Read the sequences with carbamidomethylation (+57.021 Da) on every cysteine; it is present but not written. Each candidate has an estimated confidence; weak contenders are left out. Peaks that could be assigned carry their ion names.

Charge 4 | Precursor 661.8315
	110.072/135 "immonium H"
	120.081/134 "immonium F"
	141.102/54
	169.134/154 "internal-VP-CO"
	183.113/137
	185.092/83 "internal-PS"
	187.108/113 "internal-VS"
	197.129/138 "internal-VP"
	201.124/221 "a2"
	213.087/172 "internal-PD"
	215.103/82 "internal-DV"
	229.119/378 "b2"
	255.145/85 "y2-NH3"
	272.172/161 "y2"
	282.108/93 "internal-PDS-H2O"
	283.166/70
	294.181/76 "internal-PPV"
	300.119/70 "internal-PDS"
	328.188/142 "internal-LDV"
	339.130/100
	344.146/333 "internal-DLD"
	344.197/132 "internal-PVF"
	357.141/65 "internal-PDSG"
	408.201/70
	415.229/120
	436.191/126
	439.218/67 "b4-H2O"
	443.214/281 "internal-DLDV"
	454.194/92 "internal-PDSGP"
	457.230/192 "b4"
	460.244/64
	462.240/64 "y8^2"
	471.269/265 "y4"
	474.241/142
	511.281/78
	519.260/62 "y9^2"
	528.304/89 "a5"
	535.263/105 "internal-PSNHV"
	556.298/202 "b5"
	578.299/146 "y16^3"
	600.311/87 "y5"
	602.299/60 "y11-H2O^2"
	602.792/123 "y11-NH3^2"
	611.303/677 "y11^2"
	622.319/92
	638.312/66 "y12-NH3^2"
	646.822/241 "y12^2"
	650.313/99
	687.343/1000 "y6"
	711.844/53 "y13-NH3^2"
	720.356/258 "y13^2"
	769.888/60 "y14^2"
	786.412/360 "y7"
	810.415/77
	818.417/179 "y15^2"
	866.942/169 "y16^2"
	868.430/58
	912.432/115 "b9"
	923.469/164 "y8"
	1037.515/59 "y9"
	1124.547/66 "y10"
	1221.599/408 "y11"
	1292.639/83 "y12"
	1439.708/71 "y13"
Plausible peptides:
1. LDLDVPDSGPPVFAPSNHVSEAQPR (99%)
Modifications: none
Mass error: +1.5 ppm
Protein: Pleckstrin homology domain-containing family O member 2 (PLEKHO2, Q8TD55)
Taxon: Homo sapiens
Precursor neutral mass: 2643.297 Da
Residues whose order the peaks leave open: L1-D2, L3-D4, P6-G9, A22-Q23, P24-R25

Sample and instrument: Origin (species): Homo sapiens. The proteins had been digested by trypsin. Note that fragmentation was by HCD.